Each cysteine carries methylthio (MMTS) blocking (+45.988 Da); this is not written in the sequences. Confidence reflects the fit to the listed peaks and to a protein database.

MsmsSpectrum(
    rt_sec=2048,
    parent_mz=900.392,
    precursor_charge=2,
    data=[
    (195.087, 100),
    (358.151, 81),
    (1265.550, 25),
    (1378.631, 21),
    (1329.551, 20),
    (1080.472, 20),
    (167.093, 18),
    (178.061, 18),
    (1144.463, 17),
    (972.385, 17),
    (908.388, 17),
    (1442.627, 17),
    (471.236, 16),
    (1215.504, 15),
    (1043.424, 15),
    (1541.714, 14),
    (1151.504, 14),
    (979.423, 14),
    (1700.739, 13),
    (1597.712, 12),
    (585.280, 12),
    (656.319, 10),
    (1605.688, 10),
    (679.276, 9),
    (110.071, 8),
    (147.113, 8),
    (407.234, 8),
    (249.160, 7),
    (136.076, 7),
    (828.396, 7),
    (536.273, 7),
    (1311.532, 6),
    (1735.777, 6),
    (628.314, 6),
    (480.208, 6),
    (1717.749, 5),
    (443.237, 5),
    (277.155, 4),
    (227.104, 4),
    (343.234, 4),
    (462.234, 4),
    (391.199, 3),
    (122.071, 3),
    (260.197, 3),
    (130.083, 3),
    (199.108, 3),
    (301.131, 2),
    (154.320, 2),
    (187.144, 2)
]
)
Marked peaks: 147.113 y1 +K; 260.197 y2 +I; 407.234 y3 +M(+15.99); 536.273 y4 +E; 972.385 y8; 1043.424 y9 +A; 1144.463 y10 +T; 1215.504 y11 +A; 1329.551 y12 +N; 1442.627 y13 +L; 1605.688 y14 +Y; 195.087 b2 +GH; 358.151 b3 +Y; 471.236 b4 +L; 585.280 b5 +N; 656.319 b6 +A; 828.396 b8 +TA; 343.234 y3-CH4SO; 908.388 y8-CH4SO; 979.423 y9-CH4SO; 1080.472 y10-CH4SO; 1151.504 y11-CH4SO; 1265.550 y12-CH4SO; 1311.532 y12-H2O; 1378.631 y13-CH4SO; 167.093 a2; 443.237 a4; 249.160 int(YL-CO); 277.155 int(YL); 301.131 int(HY); 391.199 int(YLN); 462.234 int(YLNA); 110.071 immonium H; 136.076 immonium Y
Matches:
* GHYLNATAGTCEEM(+15.99)IK 0.50
* GHYLNATAGTCEEM(+15.99)LK 0.50

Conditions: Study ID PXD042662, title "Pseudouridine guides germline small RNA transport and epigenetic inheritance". Sample: Arabidopsis thaliana. Experimental condition: extract: anti-GFP immunoprecipitation. Digested with trypsin. What were the spectra measured on? Orbitrap Exploris 480.